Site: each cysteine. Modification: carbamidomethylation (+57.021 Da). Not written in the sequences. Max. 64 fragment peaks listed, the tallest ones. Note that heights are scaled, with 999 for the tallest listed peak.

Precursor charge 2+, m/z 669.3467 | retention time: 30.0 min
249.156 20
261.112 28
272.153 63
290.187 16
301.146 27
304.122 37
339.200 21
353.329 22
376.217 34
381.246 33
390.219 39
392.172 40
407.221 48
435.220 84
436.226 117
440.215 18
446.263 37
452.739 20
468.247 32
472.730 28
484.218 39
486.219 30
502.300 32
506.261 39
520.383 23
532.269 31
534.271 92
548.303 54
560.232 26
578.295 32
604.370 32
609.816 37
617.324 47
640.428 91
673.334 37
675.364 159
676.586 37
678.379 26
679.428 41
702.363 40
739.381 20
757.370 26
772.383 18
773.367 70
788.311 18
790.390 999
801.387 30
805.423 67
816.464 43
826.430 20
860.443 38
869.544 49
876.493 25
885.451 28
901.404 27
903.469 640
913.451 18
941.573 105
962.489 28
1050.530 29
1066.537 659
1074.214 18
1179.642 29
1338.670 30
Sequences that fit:
1) TGIYLDGLESAAK - almost certain
Chemical formula: C59H96N14O21; Calculated mass: 1336.6874 Da; Error: -6.4 ppm; Backbone bonds with an ion: 6 of 12; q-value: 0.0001; Protein's organism: Periconia digitata; Peptide ends: one end was not made by the enzyme
Annotated peaks: [(376.217, "y4"), (675.364, "y7"), (790.390, "y8"), (903.469, "y9"), (1066.537, "y10"), (1179.642, "y11"), (435.220, "b4"), (548.303, "b5"), (962.489, "b9"), (772.383, "y8-H2O"), (773.367, "y8-NH3"), (885.451, "y9-H2O"), (609.816, "y12-H2O++")]

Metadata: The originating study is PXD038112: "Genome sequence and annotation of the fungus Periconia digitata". The analysed material came from Periconia digitata. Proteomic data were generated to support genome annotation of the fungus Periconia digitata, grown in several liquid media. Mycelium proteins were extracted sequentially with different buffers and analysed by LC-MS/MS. Recorded for this sample: strain: Y3 (CNCM I-4278); material: mycelium. The proteins were cleaved with trypsin. The mass spectrometer was timsTOF Pro.